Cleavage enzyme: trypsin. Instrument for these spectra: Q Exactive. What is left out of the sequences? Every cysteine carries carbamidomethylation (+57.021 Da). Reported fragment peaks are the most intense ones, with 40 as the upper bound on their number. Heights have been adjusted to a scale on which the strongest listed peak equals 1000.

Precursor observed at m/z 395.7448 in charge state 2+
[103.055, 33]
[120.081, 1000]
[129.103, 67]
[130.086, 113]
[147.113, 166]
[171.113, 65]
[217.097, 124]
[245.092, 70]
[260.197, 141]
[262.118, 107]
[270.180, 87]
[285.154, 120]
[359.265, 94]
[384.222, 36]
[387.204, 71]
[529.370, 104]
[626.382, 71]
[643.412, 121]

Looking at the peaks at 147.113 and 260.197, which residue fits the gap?
The gap comes to 113.084. The residue that fits is leucine or isoleucine (L/I), residue mass 113.084.

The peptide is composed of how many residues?
Residues: 7.

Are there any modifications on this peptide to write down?
The answer is no.

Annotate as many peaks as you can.
* 147.113 = y1 +K
* 260.197 = y2 +L
* 359.265 = y3 +V
* 529.370 = y5 +AV
* 643.412 = y6 +N
* 262.118 = b2 +FN
* 129.103 = y1-H2O
* 130.086 = y1-NH3
* 626.382 = y6-NH3
* 245.092 = b2-NH3
* 171.113 = AV internal
* 270.180 = AVV internal
* 285.154 = NAV internal
* 384.222 = NAVV internal
* 120.081 = immonium F

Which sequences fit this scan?
FNAVVLK (confidence 99%)

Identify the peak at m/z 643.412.
The peak at m/z 643.412 is y6: the last 6 residues (NAVVLK), charge 1+.

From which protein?
60S ribosomal protein L18, putative (BN1205_007800, B6KV50), residues 44 to 50.